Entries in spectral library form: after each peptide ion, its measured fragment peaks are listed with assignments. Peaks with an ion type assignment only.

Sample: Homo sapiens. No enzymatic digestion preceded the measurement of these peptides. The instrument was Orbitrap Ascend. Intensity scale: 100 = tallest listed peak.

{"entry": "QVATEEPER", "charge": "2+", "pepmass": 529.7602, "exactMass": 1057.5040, "masses": [175.119, 200.140, 210.125, 228.134, 401.215, 512.244, 520.754, 659.302, 760.348, 831.382], "heights": [50, 27, 7, 9, 23, 12, 80, 27, 22, 100], "ann": ["y1", "a2", "b2-H2O", "b2", "y3", "y4-H2O", "parent-H2O++", "y5", "y6", "y7"]}
Conf.: very high

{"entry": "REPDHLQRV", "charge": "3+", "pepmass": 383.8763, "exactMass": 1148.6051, "masses": [110.071, 268.140, 286.151, 309.141, 318.148, 326.700, 402.246, 498.230, 515.331, 607.293, 635.289, 1032.535], "heights": [77, 9, 18, 7, 31, 9, 46, 100, 77, 33, 22, 68], "ann": ["immonium H", "b2-H2O", "b2", "b5-H2O++", "b5++", "y5++", "y3", "b4", "y4", "a5", "b5", "b8"]}
Conf.: very high